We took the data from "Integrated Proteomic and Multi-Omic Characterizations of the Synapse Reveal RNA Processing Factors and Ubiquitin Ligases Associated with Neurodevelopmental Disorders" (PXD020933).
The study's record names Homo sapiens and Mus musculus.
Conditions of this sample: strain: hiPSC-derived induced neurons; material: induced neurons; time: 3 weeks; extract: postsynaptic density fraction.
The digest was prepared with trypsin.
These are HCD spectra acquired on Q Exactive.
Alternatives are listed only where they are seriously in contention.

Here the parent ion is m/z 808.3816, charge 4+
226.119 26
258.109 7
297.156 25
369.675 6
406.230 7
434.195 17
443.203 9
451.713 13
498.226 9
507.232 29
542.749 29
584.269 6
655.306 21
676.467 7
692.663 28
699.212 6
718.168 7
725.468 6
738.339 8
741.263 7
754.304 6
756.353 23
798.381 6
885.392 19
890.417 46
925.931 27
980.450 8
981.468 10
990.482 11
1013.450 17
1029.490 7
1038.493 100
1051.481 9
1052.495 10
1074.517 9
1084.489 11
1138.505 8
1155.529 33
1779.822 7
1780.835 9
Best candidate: [Delta:H(2)C(2)]-KGEGDAATEQAAPQAPASSEEKAGSAETESATK
Probability correct: 0.30
Other candidates: other (prob. 0.70)
Observed mass: 3229.497 Da
Identified fragments:
226.119 26 int. PQ
258.109 7 int. EQ
297.156 25 int. APQ
369.675 6 b8-H2O++
406.230 7 y4
434.195 17 b9-H2O++
443.203 9 b9++
451.713 13 n/a
498.226 9 b10-H2O++
507.232 29 b10++
542.749 29 b11++
584.269 6 b6
655.306 21 b7
676.467 7 n/a
692.663 28 y21+++
699.212 6 n/a
718.168 7 n/a
725.468 6 n/a
738.339 8 b8-H2O
741.263 7 n/a
754.304 6 n/a
756.353 23 b8
798.381 6 n/a
885.392 19 b9
890.417 46 y18++
925.931 27 y19++
980.450 8 y10
981.468 10 n/a
990.482 11 n/a
1013.450 17 b10
1029.490 7 y21-H2O++
1038.493 100 y21++
1051.481 9 y11
1052.495 10 n/a
1074.517 9 n/a
1084.489 11 b11
1138.505 8 b12-NH3
1155.529 33 b12
1779.822 7 y18
1780.835 9 y18 13C